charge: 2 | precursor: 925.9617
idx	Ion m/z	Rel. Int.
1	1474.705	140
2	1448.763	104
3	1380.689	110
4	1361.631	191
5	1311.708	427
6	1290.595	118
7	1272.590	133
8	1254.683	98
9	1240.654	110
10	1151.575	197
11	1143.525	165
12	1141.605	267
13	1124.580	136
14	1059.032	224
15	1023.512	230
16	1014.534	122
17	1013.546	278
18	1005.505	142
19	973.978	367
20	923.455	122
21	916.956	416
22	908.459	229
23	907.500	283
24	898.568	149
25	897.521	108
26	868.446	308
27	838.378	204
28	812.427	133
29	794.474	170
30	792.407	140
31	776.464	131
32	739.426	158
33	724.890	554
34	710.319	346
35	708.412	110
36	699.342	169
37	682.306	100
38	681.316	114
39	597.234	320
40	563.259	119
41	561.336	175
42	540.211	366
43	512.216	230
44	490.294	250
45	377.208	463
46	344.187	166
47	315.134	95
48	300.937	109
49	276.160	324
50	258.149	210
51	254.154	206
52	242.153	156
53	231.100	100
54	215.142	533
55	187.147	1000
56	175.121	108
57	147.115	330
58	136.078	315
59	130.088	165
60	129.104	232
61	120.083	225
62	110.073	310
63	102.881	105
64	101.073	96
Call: DGTEHGIQGTFFALTEK
Confidence: firm
Calculated monoisotopic mass: 1849.8846 Da | Matched intensity: 69% | Backbone bonds with an ion: 12 of 16 | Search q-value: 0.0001 | Protein: Uncharacterized protein (RAK27_10170, A0AAW9JRC7) | Protein positions: 54-70 | Measured neutral mass: 1849.909 Da | Residues whose order the peaks leave open: G2-E4, G9-F11
Labelled peaks: 101.073 is imm. Q, 110.073 is imm. H, 120.083 is imm. F, 129.104 is y1-H2O, 130.088 is y1-NH3, 147.115 is y1, 187.147 is LT-CO internal, 215.142 is LT internal, 231.100 is TE internal, 242.153 is IQ internal, 258.149 is y2-H2O, 276.160 is y2, 344.187 is LTE internal, 377.208 is y3, 490.294 is y4, 512.216 is a5, 540.211 is b5, 561.336 is y5, 563.259 is b11-H2O++, 597.234 is b6, 681.316 is b13++, 710.319 is b7, 724.890 is y13++, 838.378 is b8, 868.446 is y16++, 916.956 is prec-H2O++, 1013.546 is y9, 1124.580 is y10-NH3, 1141.605 is y10, 1143.525 is b11, 1254.683 is y11, 1272.590 is b12-H2O, 1290.595 is b12, 1311.708 is y12, 1361.631 is b13, 1448.763 is y13, 1474.705 is b14

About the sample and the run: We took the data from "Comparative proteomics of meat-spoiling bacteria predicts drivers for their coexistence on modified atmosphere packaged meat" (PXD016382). Proteins were subjected to digestion with trypsin. Instrument: Q Exactive HF-X (fragmentation by HCD).